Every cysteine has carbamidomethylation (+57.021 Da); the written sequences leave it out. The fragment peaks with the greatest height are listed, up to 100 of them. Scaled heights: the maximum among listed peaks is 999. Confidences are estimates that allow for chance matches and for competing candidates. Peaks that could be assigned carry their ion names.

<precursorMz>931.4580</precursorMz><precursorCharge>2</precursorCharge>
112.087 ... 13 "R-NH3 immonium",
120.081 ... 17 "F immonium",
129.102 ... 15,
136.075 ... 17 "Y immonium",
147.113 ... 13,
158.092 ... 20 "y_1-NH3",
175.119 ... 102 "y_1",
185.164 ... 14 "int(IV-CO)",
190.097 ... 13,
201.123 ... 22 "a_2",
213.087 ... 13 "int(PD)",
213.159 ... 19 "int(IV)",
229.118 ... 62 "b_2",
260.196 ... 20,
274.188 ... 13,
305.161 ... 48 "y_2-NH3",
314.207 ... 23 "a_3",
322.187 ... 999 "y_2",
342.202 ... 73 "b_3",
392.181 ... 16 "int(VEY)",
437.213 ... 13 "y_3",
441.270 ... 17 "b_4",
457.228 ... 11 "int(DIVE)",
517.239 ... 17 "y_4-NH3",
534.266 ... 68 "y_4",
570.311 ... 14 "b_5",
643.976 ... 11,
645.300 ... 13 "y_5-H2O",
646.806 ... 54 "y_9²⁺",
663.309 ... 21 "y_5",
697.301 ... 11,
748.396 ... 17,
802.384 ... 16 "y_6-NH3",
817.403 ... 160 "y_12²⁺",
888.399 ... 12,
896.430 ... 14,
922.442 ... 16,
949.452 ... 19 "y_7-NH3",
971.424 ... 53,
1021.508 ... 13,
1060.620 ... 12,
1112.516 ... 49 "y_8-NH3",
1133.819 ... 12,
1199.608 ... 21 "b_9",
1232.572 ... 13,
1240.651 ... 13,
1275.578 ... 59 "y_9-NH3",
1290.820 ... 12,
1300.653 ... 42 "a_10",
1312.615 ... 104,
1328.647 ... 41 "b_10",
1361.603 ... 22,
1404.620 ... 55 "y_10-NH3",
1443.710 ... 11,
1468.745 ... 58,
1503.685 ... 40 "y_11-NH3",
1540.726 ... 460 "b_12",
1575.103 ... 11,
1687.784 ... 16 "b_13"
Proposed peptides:
1. LDIVEYYFREPDFR, probability 99%
Monoisotopic mass: 1860.9046 Da | Precursor error: -1.7 ppm | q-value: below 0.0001 | Measured neutral mass: 1860.901 Da | Residues whose order the peaks leave open: L1-D2, Y6-R9

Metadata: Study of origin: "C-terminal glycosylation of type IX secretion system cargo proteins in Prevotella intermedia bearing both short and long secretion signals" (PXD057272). In terms of species, the sample is from Prevotella intermedia ATCC 25611 = DSM 20706. The study characterises C-terminal glycosylation and signal cleavage of type IX secretion system cargo proteins in Prevotella intermedia, which carry short or long C-terminal signal domains. Membrane and outer membrane vesicle fractions were partially deglycosylated, separated by SDS-PAGE into gel segments and analysed by LC-MS/MS; culture fluid proteins below 10 kDa were analysed to locate cleavage sites. Recorded for this sample: strain: ATCC 25611; medium: brain-heart infusion and tryptic soy broth with hemin, vitamin K and cysteine; time: 24 h growth. Peptides were generated by digestion with trypsin. The instrument in this experiment was Orbitrap Fusion Lumos.